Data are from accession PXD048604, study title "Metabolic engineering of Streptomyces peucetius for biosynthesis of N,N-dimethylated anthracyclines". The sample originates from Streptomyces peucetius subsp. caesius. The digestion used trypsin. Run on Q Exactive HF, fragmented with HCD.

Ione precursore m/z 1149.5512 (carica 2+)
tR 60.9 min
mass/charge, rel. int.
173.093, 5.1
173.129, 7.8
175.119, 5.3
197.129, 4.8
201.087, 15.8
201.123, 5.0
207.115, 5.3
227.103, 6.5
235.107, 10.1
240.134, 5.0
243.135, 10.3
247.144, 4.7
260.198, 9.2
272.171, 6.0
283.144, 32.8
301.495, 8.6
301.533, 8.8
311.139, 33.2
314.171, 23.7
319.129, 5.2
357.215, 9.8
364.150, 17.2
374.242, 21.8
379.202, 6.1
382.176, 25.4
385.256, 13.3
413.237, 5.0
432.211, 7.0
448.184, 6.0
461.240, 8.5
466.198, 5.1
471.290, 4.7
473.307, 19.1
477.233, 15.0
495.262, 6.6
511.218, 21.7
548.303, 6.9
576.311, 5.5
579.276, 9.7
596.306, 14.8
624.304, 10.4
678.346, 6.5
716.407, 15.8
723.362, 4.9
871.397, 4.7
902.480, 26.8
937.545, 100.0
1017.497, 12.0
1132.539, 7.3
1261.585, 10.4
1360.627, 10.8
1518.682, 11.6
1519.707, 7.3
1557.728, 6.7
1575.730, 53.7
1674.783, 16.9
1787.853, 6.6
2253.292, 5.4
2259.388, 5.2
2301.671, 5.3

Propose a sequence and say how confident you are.
FYAELVGGTVEDDGEGWVNLK (confidence 99%)

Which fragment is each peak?
173.093 -> int(AE-CO), 173.129 -> int(TV-CO), 201.087 -> int(AE), 201.123 -> int(TV), 235.107 -> int(YA), 243.135 -> int(EL), 260.198 -> y2, 283.144 -> a2, 311.139 -> b2, 314.171 -> int(AEL), 357.215 -> y3-NH3, 364.150 -> int(YAE), 374.242 -> y3, 382.176 -> b3, 413.237 -> int(AELV), 473.307 -> y4, 477.233 -> int(YAEL), 511.218 -> b4, 596.306 -> a5, 624.304 -> b5, 716.407 -> y6, 723.362 -> b6, 902.480 -> y8, 1017.497 -> y9, 1132.539 -> y10, 1261.585 -> y11, 1360.627 -> y12, 1518.682 -> y14, 1557.728 -> y15-H2O, 1575.730 -> y15, 1674.783 -> y16, 1787.853 -> y17

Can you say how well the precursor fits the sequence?
Referenced to the computed m/z of 1149.5499, the error is +1.2 ppm.

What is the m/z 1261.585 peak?
The peak at m/z 1261.585 belongs to y11, i.e. the last 11 residues (EDDGEGWVNLK), charge 1+.

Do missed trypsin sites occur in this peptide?
The peptide contains none.